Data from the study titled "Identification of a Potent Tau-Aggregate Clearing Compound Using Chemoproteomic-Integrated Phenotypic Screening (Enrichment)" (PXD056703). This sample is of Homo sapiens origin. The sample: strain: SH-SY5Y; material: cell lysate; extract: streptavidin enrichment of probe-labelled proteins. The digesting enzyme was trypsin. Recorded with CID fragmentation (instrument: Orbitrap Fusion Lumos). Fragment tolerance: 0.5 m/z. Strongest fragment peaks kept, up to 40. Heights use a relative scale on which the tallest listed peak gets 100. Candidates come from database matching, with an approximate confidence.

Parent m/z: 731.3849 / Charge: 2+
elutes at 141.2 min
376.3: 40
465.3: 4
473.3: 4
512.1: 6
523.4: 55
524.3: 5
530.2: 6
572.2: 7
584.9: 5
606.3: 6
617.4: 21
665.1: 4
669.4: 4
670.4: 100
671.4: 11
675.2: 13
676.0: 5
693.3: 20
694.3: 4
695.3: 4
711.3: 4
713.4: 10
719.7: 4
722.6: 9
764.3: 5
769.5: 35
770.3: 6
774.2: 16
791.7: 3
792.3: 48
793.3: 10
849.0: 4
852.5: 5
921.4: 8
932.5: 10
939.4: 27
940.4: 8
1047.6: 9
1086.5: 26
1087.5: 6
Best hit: EVWDYVFFK[TMT6plex]
Certainty: 99%
Also possible: none close
Formula: C71[13C]4H101N12[15N]O17
Theoretical neutral mass: 1460.7543 Da
Precursor error: +0.7 ppm
Share of listed intensity explained: 87%
Bonds covered: 7 of 8
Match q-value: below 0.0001
From protein: Leucine--tRNA ligase, cytoplasmic (LARS1, Q9P2J5)
Residues: 633-641
Organism: Homo sapiens
Observed mass: 1460.755 Da
Stretches of unproven order: E1-V2
Fragment matches:
mz,ion
376.3,y1
512.1,b4-H2O
523.4,y2
530.2,b4
617.4,y7++
670.4,y3
671.4,y3 M+1
675.2,b5-H2O
676.0,b5-H2O M+1
693.3,b5
694.3,b5 M+1
722.6,precursor-H2O++
764.3,a6
769.5,y4
770.3,y4 M+1
774.2,b6-H2O
792.3,b6
793.3,b6 M+1
921.4,b7-H2O
932.5,y5
939.4,b7
940.4,b7 M+1
1047.6,y6
1086.5,b8
1087.5,b8 M+1